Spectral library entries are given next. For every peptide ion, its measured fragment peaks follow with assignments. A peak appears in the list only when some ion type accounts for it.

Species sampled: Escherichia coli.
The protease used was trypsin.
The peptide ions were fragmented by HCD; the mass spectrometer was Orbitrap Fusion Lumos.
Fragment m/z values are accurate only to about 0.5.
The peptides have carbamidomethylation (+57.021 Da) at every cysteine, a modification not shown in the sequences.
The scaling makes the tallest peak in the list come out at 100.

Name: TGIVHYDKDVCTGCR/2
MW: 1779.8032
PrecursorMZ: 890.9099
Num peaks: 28
110.21 33 immonium H
175.18 70 y1
244.19 14 a3
272.21 81 b3
434.30 29 y7^2
476.27 30 y4-17
480.31 33 a5
493.28 16 y4
498.41 20 y8^2
508.37 35 b5
515.34 17 b9^2
637.44 12 y10^2
653.31 23 y5
671.44 15 b6
706.10 100 y11^2
752.42 68 y6
753.38 26 y6 iso1
755.58 24 y12^2
867.46 32 y7
868.54 14 y7 iso1
995.50 59 y8
996.48 27 y8 iso1
1110.51 64 y9
1111.56 38 y9 iso1
1273.60 78 y10
1274.59 57 y10 iso1
1410.66 38 y11
1411.67 24 y11 iso1
Posterior probability: 99%

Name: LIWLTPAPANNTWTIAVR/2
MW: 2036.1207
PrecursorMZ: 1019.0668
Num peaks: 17
159.18 100 immonium W
175.27 41 y1
199.30 33 a2
227.27 30 b2
328.29 17 y3-17
345.30 17 y3
413.32 56 b3
414.35 19 b3 iso1
458.30 18 y4
526.37 16 b4
622.16 29 y11^2
1074.69 29 y9
1173.73 34 b11-18
1242.73 37 y11
1243.73 26 y11 iso1
1410.84 83 y13
1411.81 66 y13 iso1
Posterior probability: 99%

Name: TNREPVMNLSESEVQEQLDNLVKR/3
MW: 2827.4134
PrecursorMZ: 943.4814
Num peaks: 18
157.07 100 y1-18
175.25 69 y1
258.16 39 y4^2
303.19 33 y2
629.35 62 y5
630.40 33 y5 iso1
669.35 26 a6
697.42 35 b6
744.42 57 y6
828.40 29 b7
857.55 35 y7
985.58 82 y8
1055.61 55 b9
1056.60 31 b9 iso1
1114.68 37 y9
1115.64 29 y9 iso1
1225.73 30 y10-17
1242.79 42 y10
Posterior probability: 99%

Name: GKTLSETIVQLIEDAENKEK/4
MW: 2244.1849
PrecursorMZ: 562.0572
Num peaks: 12
147.23 56 y1
518.38 69 y4
544.34 100 y14^3
594.73 61 y10^2
630.44 65 y5-17
708.60 90 y12^2
717.47 64 b7
718.38 77 y6
815.49 80 y14^2
833.42 74 y7
962.48 86 y8
963.48 53 y8 iso1
Posterior probability: 90%

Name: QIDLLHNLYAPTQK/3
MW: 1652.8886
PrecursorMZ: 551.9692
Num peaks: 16
110.24 44 immonium H
129.11 87 y1-18
136.07 100 immonium Y
147.14 43 y1
214.15 35 a2
225.13 27 b2-17
257.24 32 y2-18
275.20 36 y2
376.24 25 y3
452.33 29 b4-18
473.28 95 y4
536.39 42 y9^2
544.32 50 y5
582.51 32 b10-18^2
707.35 58 y6
934.57 31 y8
Posterior probability: 99%

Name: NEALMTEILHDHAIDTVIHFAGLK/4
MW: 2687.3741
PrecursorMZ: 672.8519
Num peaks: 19
120.24 34 immonium F
129.25 45 y1-18
147.31 30 y1
216.27 56 a2
226.25 36 b2-18
243.28 20 y2-17
244.24 100 b2
298.26 26 b3-17
315.35 73 b3
317.35 27 y3
388.42 25 y4
428.37 26 b4
535.45 32 y5
542.37 22 b5-17
655.45 45 y6-17
785.54 29 y7
837.73 33 y15^2
893.99 21 y16^2 or b16-18^2
1065.88 42 y19^2
Posterior probability: 99%